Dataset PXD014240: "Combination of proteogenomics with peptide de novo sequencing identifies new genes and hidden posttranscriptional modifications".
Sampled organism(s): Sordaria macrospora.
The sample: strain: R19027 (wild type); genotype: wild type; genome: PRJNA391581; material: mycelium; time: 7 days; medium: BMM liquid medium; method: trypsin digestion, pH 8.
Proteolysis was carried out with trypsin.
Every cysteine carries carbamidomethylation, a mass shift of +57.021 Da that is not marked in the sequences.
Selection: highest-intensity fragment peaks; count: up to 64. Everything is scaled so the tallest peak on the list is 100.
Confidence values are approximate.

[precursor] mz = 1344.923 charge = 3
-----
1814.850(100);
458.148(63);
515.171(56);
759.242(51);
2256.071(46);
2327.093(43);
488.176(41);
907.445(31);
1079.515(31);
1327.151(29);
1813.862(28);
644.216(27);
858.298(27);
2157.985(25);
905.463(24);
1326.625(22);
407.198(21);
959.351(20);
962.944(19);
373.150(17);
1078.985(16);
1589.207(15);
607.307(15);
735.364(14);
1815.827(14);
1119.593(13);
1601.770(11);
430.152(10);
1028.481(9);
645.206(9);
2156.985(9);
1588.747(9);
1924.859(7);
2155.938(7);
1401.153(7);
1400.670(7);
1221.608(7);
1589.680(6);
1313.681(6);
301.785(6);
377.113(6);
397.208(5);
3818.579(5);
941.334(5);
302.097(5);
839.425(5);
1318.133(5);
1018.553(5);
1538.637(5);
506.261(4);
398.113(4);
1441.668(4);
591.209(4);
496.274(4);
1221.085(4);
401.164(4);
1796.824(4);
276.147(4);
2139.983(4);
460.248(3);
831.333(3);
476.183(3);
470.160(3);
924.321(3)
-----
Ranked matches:
1) CQ[-17.0265]WGEDVTCDFPDLAVTNQPDCGAGHTLGIQTVMEK (confidence 75%)
Observed mass: 4031.747 Da
Annotation:
-----
1814.850(100) (unassigned);
458.148(63) (b3);
515.171(56) (b4);
759.242(51) (b6);
2256.071(46) (y21);
2327.093(43) (y22);
488.176(41) (WGED internal);
907.445(31) (y17^2);
1079.515(31) (unassigned);
1327.151(29) (unassigned);
1813.862(28) (y17);
644.216(27) (b5);
858.298(27) (b7);
2157.985(25) (unassigned);
905.463(24) (y8);
1326.625(22) (y25^2);
407.198(21) (y3);
959.351(20) (b8);
962.944(19) (y18-NH3^2);
373.150(17) (WGE internal);
1078.985(16) (y20^2);
1589.207(15) (unassigned);
607.307(15) (y5);
735.364(14) (y6);
1815.827(14) (unassigned);
1119.593(13) (y10);
1601.770(11) (y15);
430.152(10) (a3);
1028.481(9) (y19^2);
645.206(9) (unassigned);
2156.985(9) (y20);
1588.747(9) (unassigned);
1924.859(7) (y18-NH3);
2155.938(7) (unassigned);
1401.153(7) (unassigned);
1400.670(7) (unassigned);
1221.608(7) (unassigned);
1589.680(6) (unassigned);
1313.681(6) (y12);
301.785(6) (unassigned);
377.113(6) (TCD internal);
397.208(5) (PDLA internal);
3818.579(5) (unassigned);
941.334(5) (b8-H2O);
302.097(5) (GED internal);
839.425(5) (unassigned);
1318.133(5) (y25-NH3^2);
1018.553(5) (y9);
1538.637(5) (unassigned);
506.261(4) (y4);
398.113(4) (unassigned);
1441.668(4) (unassigned);
591.209(4) (unassigned);
496.274(4) (PDLAV internal);
1221.085(4) (unassigned);
401.164(4) (GEDV internal);
1796.824(4) (y17-NH3);
276.147(4) (unassigned);
2139.983(4) (y20-NH3);
460.248(3) (unassigned);
831.333(3) (unassigned);
476.183(3) (unassigned);
470.160(3) (unassigned);
924.321(3) (unassigned)
-----